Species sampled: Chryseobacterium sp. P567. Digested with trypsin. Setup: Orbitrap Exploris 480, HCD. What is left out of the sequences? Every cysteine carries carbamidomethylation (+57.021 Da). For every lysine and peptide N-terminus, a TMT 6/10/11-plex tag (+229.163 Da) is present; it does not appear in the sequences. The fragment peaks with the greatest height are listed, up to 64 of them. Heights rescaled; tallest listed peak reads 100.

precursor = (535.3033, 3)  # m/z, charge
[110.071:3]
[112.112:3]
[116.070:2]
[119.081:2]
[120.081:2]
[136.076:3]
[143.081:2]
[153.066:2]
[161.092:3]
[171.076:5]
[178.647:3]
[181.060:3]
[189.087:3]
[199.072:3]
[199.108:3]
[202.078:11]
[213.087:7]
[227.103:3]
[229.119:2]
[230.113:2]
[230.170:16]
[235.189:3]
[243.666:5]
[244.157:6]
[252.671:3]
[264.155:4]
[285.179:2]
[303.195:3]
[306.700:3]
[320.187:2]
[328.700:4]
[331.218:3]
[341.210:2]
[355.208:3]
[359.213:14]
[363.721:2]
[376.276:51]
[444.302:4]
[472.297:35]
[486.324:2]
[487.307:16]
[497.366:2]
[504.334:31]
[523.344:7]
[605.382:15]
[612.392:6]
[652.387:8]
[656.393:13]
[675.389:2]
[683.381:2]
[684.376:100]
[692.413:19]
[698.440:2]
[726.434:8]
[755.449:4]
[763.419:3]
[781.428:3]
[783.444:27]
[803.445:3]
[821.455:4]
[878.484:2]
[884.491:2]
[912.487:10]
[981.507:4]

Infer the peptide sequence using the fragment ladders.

The neutral mass calculated from the precursor m/z 535.3033 and charge 3+ is 1602.888 Da.

y series, C-terminal residue first, counted from water plus a proton (19.018):
y1 376.276: +357.258 = K(+229.16)
y2 504.334: +128.058 = Q
y3 605.382: +101.048 = T
y4 692.413: +87.031 = S
y5 821.455: +129.042 = E
Delta (MH+ - last y): 782.44 = a gap of unknown composition

The b series goes from the N-terminus, and its starting value is a proton (1.007):
b1 359.213: +358.206 = E with the terminal +229.16
b2 472.297: +113.084 = L/I
b4 684.376: +212.079 = a gap, perhaps D + P
b5 783.444: +99.068 = V
b6 912.487: +129.043 = E

That gives EL[gap 212.079]VESTQK; these steps do not settle the rest. Read L as L or I.

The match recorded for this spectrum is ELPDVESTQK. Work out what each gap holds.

212.079 Da is PD, whose residues add up to 212.080.
Whole peptide: calculated 1602.887 Da, measured 1602.888.

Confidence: high, 99%
Matched peaks:
int. ST-CO	161.092
int. ST-H2O	171.076
int. ST	189.087
int. PD	213.087
int. VE	229.119
int. TQ	230.113
tag ion	230.170
y(2)-NH3++	244.157
y(2)++	252.671
y(3)++	303.195
a(1)	331.218
b(1)	359.213
y(1)	376.276
a(2)	444.302
b(2)	472.297
y(2)-H2O	486.324
y(2)-NH3	487.307
y(2)	504.334
y(3)	605.382
y(4)-NH3	675.389
b(4)	684.376
y(4)	692.413
a(5)	755.449
b(5)	783.444
y(5)-H2O	803.445
y(5)	821.455
a(6)	884.491
b(6)	912.487
b(7)-H2O	981.507